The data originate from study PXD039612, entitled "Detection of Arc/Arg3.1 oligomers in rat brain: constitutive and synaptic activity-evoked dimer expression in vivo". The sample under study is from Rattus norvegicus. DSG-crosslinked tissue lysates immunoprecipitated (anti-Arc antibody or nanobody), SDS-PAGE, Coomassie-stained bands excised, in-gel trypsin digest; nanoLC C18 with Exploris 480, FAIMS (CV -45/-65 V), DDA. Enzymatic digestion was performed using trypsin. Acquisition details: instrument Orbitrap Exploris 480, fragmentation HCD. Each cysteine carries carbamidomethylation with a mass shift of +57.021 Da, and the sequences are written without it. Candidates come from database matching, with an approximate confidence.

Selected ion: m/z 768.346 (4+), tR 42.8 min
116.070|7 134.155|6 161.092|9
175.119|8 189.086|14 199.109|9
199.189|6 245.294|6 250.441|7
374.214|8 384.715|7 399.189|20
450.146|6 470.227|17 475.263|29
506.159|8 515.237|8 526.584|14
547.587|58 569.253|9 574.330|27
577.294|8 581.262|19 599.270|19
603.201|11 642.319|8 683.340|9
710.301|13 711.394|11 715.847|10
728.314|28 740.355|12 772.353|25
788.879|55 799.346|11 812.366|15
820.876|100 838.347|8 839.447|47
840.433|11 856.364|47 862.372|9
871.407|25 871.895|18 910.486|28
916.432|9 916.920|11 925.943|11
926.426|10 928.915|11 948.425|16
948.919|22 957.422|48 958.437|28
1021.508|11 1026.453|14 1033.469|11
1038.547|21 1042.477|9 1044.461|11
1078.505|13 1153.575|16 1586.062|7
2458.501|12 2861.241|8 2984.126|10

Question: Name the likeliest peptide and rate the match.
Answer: STPTAEAEEAGIGDTPNM[Oxidation]EDQAAGHVTQAR
Confidence: 0.99
Other possibilities: -

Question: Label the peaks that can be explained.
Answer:
161.092 a2
175.119 y1
189.086 b2
199.109 internal TP
374.214 y3
384.715 y7²⁺
399.189 internal PTAE
470.227 internal PTAEA
475.263 y4
506.159 internal NM[Oxidation]ED
515.237 y14³⁺
547.587 y15³⁺
569.253 b6-H2O
574.330 y5
577.294 y11²⁺
581.262 y16³⁺
599.270 internal PTAEAE
711.394 y6
740.355 y14-CH4SO²⁺
772.353 y14²⁺
788.879 y15-CH4SO²⁺
812.366 y15-NH3²⁺
820.876 y15²⁺
839.447 y8
871.407 y16²⁺
910.486 y9
928.915 y17²⁺
948.425 y18-H2O²⁺
948.919 y18-NH3²⁺
957.422 y18²⁺
1021.508 y10-NH3
1026.453 b11-H2O
1033.469 y20-H2O²⁺
1038.547 y10
1042.477 y20²⁺
1044.461 b11
1153.575 y11

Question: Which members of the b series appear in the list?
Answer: b2 and b11.

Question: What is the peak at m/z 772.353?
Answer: The signal at m/z 772.353 is annotated y14²⁺: the last 14 residues (NMEDQAAGHVTQAR), charge 2+.

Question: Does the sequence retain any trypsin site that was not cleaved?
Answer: None were missed.

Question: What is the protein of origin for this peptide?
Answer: Isoform Tau-C of Microtubule-associated protein tau (Mapt, P19332-3), residues 57 to 86.